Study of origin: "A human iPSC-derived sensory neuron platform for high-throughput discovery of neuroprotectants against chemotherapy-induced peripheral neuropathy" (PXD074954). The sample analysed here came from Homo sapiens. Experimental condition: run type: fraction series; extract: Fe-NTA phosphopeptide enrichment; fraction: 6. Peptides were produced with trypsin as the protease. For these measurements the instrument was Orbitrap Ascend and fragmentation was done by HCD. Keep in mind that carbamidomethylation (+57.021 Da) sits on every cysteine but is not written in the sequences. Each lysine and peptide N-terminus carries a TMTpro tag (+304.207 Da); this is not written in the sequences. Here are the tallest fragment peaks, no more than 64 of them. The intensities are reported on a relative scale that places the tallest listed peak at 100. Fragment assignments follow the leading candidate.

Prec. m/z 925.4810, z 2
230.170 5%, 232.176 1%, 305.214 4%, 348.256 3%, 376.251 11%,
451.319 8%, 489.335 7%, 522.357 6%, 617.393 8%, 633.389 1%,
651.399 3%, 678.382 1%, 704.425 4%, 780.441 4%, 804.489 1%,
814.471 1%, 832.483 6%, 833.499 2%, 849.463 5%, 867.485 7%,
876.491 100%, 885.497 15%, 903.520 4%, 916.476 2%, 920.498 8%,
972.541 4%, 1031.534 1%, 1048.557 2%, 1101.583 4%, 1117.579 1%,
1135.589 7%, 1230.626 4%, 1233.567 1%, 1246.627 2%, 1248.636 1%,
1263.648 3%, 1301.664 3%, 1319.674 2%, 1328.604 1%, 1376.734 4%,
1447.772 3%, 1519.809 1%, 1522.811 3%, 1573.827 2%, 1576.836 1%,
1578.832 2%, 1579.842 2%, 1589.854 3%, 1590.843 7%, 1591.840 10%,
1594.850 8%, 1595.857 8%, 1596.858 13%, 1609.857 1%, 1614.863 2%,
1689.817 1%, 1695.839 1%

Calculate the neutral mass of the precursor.
1848.947 Da; that is (m/z − 1.00728) times 2.

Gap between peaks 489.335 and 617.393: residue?
For a gap of 128.058, the match is glutamine (Q), with residue mass 128.059.

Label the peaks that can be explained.
305.214 tag ion, 348.256 a1, 376.251 b1, 451.319 y1, 489.335 b2, 522.357 y2, 617.393 b3, 633.389 y3-H2O, 651.399 y3, 704.425 b4, 780.441 y4, 804.489 a5, 814.471 b5-H2O, 832.483 b5, 849.463 y5-H3PO4, 876.491 precursor-H3PO4^2, 903.520 b6, 916.476 precursor-H2O^2, 920.498 y6-H3PO4, 972.541 b7-H3PO4, 1048.557 y7-H3PO4, 1101.583 b8-H3PO4, 1135.589 y8-H3PO4, 1230.626 b9-H3PO4, 1233.567 y8, 1263.648 y9-H3PO4, 1301.664 b10-H3PO4, 1328.604 b9, 1376.734 y10-H3PO4

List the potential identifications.
ALQSQAS[Phospho]EEAK, 0.99

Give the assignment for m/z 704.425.
m/z 704.425 is labelled b4, which refers to the first 4 residues (ALQS), charge 1+.